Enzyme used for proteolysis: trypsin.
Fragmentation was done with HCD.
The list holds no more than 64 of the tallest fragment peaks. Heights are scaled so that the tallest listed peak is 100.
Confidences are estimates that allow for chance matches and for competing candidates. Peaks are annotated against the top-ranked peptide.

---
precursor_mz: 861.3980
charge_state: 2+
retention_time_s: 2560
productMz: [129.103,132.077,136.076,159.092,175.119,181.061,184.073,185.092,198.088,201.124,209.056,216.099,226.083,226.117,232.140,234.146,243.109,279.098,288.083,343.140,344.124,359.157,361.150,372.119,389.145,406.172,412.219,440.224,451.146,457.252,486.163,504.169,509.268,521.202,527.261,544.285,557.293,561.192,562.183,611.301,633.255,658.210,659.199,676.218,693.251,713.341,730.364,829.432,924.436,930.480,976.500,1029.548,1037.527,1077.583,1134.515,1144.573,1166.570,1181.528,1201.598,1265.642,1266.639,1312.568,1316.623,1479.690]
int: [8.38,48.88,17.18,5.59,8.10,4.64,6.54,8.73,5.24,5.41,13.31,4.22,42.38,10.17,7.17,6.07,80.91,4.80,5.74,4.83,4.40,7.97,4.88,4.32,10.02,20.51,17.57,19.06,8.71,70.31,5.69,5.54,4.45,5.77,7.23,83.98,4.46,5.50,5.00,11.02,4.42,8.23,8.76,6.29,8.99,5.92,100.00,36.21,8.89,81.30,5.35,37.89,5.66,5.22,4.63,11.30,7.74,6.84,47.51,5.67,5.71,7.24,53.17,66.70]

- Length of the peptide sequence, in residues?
  The peptide has 15 residues.

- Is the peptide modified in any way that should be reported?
  The answer is no.

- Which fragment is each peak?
  imm(Y) = 136.076 | imm(W) = 159.092 | y1 = 175.119 | SP internal = 185.092 | VT internal = 201.124 | b2-NH3 = 226.083 | PQ internal = 226.117 | y2 = 232.140 | b2 = 243.109 | YD internal = 279.098 | DGD internal = 288.083 | b3-NH3 = 389.145 | b3 = 406.172 | y4-NH3 = 440.224 | YDGD internal = 451.146 | y4 = 457.252 | b4-NH3 = 504.169 | b4 = 521.202 | y5-NH3 = 527.261 | y5 = 544.285 | b5-NH3 = 561.192 | b6-NH3 = 676.218 | b6 = 693.251 | y6-NH3 = 713.341 | y6 = 730.364 | y7 = 829.432 | y8 = 930.480 | y9 = 1029.548 | y10 = 1144.573 | y11 = 1201.598 | y12 = 1316.623 | y13 = 1479.690

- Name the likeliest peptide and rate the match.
  NQYDGDVTVWSPQGR
Posterior probability: 0.99

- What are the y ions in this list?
  y1, y2, y4, y5, y6, y7, y8, y9, y10, y11, y12 and y13.

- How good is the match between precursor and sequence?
  Taking 861.3975 as the calculated m/z, the error equals +0.5 ppm.